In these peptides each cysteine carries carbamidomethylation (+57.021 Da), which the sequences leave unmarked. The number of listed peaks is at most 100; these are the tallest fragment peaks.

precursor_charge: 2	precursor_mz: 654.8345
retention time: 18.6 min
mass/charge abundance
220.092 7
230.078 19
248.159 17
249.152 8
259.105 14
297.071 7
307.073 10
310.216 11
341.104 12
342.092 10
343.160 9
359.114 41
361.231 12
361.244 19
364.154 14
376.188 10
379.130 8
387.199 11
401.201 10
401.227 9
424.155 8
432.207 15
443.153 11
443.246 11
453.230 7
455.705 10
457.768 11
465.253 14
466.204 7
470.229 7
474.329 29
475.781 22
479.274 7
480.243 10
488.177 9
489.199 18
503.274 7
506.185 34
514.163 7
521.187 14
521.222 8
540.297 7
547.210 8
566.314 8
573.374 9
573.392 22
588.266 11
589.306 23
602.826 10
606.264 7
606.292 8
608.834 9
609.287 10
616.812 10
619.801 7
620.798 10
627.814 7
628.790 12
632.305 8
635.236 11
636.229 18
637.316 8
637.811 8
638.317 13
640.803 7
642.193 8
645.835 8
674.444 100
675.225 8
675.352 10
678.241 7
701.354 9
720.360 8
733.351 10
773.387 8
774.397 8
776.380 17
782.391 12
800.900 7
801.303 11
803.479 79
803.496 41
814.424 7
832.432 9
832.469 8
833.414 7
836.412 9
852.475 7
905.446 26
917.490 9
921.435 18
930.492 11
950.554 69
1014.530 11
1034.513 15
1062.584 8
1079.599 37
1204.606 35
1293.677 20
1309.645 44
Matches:
1) NDEFETVLLTK 99%
Precursor error: -4.9 ppm | From protein: Helicase SEN1 (SEN1, Q00416) | Location: 496-506 | Organism: Saccharomyces cerevisiae | Residues the ladder does not order: N1-D2, T10-K11
Peak identities: y6 (674.444); y7 (803.479); y8 (950.554); b3 (359.114); y9 (1079.599); b4 (506.185); y4 (474.329); y10-NH3++ (589.306); y8++ (475.781); y5 (573.392); b2 (230.078); y3 (361.244); y2 (248.159); int(DEFE) (521.187); b3-H2O (341.104); int(ETVL) (443.246); b5 (635.236); b3-NH3 (342.092); b4-H2O (488.177); precursor-H2O++ (645.835); y9-NH3 (1062.584); y9++ (540.297)

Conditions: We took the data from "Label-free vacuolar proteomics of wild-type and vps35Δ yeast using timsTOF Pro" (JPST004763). Taxon: Saccharomyces cerevisiae. The sample: strain: BY4741; material: isolated vacuoles; genotype: vps35 deletion; time: stationary phase. The enzyme used for digestion was trypsin. MS instrument: timsTOF Pro.